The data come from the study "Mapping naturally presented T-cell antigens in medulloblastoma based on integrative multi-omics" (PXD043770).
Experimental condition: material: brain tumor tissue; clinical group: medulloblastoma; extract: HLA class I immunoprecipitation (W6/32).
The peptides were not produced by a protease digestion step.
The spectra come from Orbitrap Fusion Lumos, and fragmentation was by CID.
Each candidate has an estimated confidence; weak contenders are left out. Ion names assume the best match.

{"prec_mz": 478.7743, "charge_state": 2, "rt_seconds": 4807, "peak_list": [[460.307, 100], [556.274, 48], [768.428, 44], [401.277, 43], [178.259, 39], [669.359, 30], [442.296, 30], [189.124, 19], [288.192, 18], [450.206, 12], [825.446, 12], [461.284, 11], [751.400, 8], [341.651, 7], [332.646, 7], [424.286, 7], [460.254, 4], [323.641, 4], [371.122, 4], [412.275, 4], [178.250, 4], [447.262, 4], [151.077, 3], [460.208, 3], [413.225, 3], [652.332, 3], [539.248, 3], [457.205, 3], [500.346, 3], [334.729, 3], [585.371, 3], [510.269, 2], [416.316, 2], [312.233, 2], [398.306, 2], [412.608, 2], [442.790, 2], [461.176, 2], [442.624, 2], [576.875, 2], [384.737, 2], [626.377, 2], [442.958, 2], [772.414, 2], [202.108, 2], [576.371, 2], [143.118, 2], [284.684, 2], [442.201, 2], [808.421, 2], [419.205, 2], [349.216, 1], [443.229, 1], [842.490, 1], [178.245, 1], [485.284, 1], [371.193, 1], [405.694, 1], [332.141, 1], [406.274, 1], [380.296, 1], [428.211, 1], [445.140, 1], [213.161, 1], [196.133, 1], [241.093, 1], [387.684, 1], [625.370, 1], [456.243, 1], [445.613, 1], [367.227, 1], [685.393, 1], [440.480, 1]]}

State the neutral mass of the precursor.
The value is 955.534 Da, the product of (m/z − 1.00728) and 2.

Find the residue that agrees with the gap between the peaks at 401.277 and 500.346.
Measured gap 99.069 versus residue mass 99.068: a match to valine (V).

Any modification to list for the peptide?
No, nothing to report.

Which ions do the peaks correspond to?
| m/z | ion |
|---|---|
| 189.124 | y2 |
| 288.192 | y3 |
| 401.277 | y4 |
| 500.346 | y5 |
| 457.205 | b4 |
| 556.274 | b5 |
| 669.359 | b6 |
| 768.428 | b7 |
| 825.446 | b8 |
| 539.248 | b5-17 |
| 652.332 | b6-17 |
| 751.400 | b7-17 |
| 808.421 | b8-17 |
| 213.161 | int. VL |

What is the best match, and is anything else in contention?
NLNDVLVGL
ID confidence: confident, 99%

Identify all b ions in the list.
b4, b5, b6, b7 and b8.

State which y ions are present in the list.
y2, y3, y4 and y5.